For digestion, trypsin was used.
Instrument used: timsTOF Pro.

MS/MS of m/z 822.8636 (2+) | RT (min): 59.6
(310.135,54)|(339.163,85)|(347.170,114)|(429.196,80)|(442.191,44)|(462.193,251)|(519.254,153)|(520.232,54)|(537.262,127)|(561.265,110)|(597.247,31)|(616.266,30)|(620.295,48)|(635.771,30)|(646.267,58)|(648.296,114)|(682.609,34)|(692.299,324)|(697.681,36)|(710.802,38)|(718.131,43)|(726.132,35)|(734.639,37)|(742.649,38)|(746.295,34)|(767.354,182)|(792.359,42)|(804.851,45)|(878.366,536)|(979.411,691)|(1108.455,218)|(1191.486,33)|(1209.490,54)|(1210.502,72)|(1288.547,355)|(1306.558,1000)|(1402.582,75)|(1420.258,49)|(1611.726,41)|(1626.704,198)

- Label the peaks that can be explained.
  y3 +GDR (347.170), y4 +D (462.193), y5 +V (561.265), y6 +M (692.299), y8 +GE (878.366), y9 +T (979.411), y10 +E (1108.455), y11 +T (1209.490), y12 +P (1306.558), y13++ +N (710.802), b3 +[-17.0265]-QLN (339.163), b5 +PT (537.262), b7 +ET (767.354), y11-H2O (1191.486), y12-H2O (1288.547), y13-H2O (1402.582), b5-H2O (519.254), b5-NH3 (520.232), b6-H2O (648.296), internal PTET (429.196), internal NPTE (442.191), y11 13C (1210.502)

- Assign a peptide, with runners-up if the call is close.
  1. [-17.0265]-QLNPTETGEMVDGDR - 0.99

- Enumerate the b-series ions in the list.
  b3, b5 and b7.